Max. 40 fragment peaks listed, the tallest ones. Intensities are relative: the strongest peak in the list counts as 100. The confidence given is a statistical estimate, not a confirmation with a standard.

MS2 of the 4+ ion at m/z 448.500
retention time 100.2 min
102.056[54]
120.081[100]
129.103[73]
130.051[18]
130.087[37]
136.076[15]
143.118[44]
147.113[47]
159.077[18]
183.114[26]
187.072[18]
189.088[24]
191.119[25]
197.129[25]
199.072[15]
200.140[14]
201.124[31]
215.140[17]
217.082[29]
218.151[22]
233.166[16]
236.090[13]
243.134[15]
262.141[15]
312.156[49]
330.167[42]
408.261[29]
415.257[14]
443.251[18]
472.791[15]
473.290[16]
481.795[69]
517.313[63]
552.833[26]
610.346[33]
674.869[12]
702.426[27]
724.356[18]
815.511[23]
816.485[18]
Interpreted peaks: [(120.081, "imm(F)"), (129.103, "y(1)-H2O"), (481.795, "y(8)^2"), (517.313, "y(9)^2"), (102.056, "imm(E)"), (312.156, "b(3)-H2O"), (147.113, "y(1)"), (330.167, "b(3)"), (130.087, "y(1)-NH3"), (610.346, "y(11)^2"), (201.124, "b(2)"), (217.082, "int SE"), (408.261, "y(7)^2"), (702.426, "y(6)"), (552.833, "y(10)^2"), (183.114, "b(2)-H2O"), (189.088, "int SE-CO"), (815.511, "y(7)"), (218.151, "y(2)"), (187.072, "int DA"), (443.251, "b(4)"), (159.077, "int DA-CO"), (215.140, "int EI-CO"), (473.290, "y(8)-H2O^2 isotope"), (199.072, "int SE-H2O"), (243.134, "int EI"), (472.791, "y(8)-H2O^2"), (200.140, "y(2)-H2O"), (415.257, "a(4)"), (674.869, "y(12)^2")]
Rank 1: ISEIEDAAFLAREKAK [0.99]
Modifications: none
Elemental formula: C79H131N21O26
Explained intensity: 82%
Backbone bonds with an ion: 11 of 15
Neutral mass: 1789.971 Da
Residues whose order the peaks leave open: I1-S2, A11-K14

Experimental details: Organism of origin: Homo sapiens. The sample: method: Q Exactive, LC-MS/MS. The proteins were cleaved with trypsin. Ions fragmented via HCD.